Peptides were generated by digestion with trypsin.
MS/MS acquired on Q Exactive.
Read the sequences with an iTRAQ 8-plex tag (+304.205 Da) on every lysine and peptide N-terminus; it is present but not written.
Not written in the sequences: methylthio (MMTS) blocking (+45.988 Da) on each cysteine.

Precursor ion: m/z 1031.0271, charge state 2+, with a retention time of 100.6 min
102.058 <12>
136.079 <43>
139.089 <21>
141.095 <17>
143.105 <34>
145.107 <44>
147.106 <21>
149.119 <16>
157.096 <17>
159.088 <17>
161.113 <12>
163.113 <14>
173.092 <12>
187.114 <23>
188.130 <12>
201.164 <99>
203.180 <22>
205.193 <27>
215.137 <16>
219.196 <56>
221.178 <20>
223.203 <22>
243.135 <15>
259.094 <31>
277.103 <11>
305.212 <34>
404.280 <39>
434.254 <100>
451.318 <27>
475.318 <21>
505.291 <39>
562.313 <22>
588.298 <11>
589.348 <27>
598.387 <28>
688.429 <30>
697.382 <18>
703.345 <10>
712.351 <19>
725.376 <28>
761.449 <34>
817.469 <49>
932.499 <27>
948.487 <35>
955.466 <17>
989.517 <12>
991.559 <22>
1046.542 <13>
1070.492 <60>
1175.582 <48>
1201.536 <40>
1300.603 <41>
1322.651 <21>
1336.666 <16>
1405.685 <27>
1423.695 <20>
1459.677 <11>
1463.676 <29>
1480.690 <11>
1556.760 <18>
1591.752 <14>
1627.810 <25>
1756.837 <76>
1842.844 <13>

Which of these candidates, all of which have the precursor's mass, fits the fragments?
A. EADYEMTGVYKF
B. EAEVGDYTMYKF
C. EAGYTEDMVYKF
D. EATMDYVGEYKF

Candidate C, EAGYTEDMVYKF. Matched b and y ions per candidate: 10 for A, 9 for B, 16 for C and 9 for D.

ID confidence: 99%
Peak annotations:
* 434.254 = b1
* 1070.492 = b7
* 1300.603 = b9
* 1201.536 = b8
* 505.291 = b2
* 948.487 = b11²⁺
* 761.449 = y3
* 305.212 = whole tag
* 1463.676 = b10
* 725.376 = b4
* 598.387 = y2
* 1627.810 = y11
* 991.559 = y5
* 562.313 = b3
* 1556.760 = y10
* 697.382 = a4
* 955.466 = b6
* 1336.666 = y8